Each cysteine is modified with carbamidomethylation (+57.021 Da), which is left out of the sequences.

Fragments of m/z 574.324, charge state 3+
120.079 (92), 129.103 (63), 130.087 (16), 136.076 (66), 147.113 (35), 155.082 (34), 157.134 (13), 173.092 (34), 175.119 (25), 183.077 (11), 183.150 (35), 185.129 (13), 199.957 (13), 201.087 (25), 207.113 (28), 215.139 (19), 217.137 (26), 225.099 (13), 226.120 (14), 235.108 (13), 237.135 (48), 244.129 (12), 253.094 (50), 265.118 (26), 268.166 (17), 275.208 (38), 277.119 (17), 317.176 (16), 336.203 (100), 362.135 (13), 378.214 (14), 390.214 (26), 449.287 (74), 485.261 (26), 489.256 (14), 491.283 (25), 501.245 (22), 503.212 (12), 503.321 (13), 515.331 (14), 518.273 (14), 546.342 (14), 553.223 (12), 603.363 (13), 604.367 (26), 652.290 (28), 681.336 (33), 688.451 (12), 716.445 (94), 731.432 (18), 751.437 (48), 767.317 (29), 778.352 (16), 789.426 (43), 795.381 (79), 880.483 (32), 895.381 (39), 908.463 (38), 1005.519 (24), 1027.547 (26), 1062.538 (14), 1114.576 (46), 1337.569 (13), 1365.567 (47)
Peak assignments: 147.113 y1 +K, 390.214 y3 +GW, 518.273 y4 +Q, 681.336 y5 +Y, 795.381 y6 +N, 908.463 y7 +L, 1005.519 y8 +P, 1062.538 y9 +G, 237.135 b2 +VH, 336.203 b3 +V, 449.287 b4 +L, 546.342 b5 +P, 716.445 b7 +LG, 129.103 y1-H2O, 130.087 y1-NH3, 501.245 y4-NH3, 778.352 y6-NH3, 688.451 a7, 268.166 int. PLG, 136.076 immonium Y
Peptide matches: {"VHVLPLGPLNYQGWK": "99%"}
Modifications: none | Chemical formula: C83H125N21O19 | Calculated mass: 1719.9461 Da | Matched intensity: 42% | Source protein: Flagellar filament outer layer protein FlaA (FUT82_03550, A0A0B7GV46) | Position in protein: 144-158 | Order taken from the database: V1-H2, G13-W14
Another precursor seems to contribute: EAIEYSFEFLTDKK (3+, m/z 573.96): 201.087 b2, 275.208 y2, 491.283 y4, 604.367 y5, 751.437 y6, 880.483 y7, 1027.547 y8, 1114.576 y9

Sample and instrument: Cleavage enzyme: trypsin. Instrument: Q Exactive.